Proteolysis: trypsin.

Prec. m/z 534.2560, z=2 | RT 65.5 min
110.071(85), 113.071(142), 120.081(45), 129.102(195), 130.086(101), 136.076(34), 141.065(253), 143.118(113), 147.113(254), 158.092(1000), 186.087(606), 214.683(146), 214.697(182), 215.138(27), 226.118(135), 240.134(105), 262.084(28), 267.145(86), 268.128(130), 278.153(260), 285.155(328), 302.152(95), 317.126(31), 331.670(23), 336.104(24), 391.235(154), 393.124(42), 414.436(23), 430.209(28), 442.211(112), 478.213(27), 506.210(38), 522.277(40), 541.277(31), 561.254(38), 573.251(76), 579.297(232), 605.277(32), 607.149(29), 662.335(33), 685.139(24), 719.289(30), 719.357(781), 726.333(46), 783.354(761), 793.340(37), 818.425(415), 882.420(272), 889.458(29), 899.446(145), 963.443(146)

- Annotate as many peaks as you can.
  y1 +K (147.113); y2 +M (278.153); y3 +L (391.235); y4 +M (522.277); y5 +G (579.297); y6 +M[Oxidation] (726.333); y7 +G (783.354); y8 +V (882.420); b2 +NA (186.087); b3 +V (285.155); y1-H2O (129.102); y1-NH3 (130.086); y6-CH4SO (662.335); y7-CH4SO (719.357); y8-CH4SO (818.425); y9-CH4SO (889.458); b3-H2O (267.145); b3-NH3 (268.128); a2 (158.092); internal-GM[Oxidation]G (262.084); internal-GML (302.152); internal-M[Oxidation]GM (336.104); internal-GM[Oxidation]GM (393.124)

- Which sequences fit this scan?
  NAVGM[Oxidation]GMLMK
Assignment confidence: near certain

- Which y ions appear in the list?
  y1, y2, y3, y4, y5, y6, y7 and y8.